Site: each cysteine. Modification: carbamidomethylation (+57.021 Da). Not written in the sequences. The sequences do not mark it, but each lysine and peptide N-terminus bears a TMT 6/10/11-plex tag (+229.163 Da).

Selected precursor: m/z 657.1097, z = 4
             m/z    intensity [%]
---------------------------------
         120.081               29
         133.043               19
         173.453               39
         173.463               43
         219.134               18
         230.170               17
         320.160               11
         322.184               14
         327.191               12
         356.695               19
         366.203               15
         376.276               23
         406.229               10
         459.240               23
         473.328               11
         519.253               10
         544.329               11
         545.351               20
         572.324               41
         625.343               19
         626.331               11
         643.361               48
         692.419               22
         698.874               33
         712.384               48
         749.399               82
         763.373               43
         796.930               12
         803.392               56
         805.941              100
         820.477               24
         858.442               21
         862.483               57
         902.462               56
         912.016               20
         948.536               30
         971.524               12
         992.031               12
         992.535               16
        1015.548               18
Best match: DNIACVILTFKEPFGTEGR (99%)
Molecular formula: C112[13C]8H191N27[15N]2O34S
Error: +2.2 ppm
Matched intensity: 65%
Bonds covered: 11 of 18
Taxon: Homo sapiens
Precursor neutral mass: 2624.410 Da
Annotated peaks:
- 120.081: imm(F)
- 133.043: imm(C(cam))
- 230.170: cleaved tag
- 459.240: b2
- 519.253: y5
- 544.329: a3
- 572.324: b3
- 625.343: y9 2+
- 626.331: b4-NH3
- 643.361: b4
- 698.874: y10 2+
- 749.399: y11 2+
- 763.373: y7
- 796.930: y12-H2O 2+
- 803.392: b5
- 805.941: y12 2+
- 862.483: y13 2+
- 902.462: b6
- 912.016: y14 2+
- 992.031: y15 2+
- 992.535: y15 2+ isotope
- 1015.548: b7

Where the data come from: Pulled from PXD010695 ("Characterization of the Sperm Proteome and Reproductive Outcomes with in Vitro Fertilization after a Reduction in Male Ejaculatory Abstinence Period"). Source organism: Homo sapiens. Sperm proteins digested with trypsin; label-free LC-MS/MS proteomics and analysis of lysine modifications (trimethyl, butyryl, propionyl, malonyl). Conditions of this sample: material: sperm from semen; clinical group: normal. Digestion enzyme: trypsin. Fragment spectra were generated by HCD and measured on Orbitrap Fusion.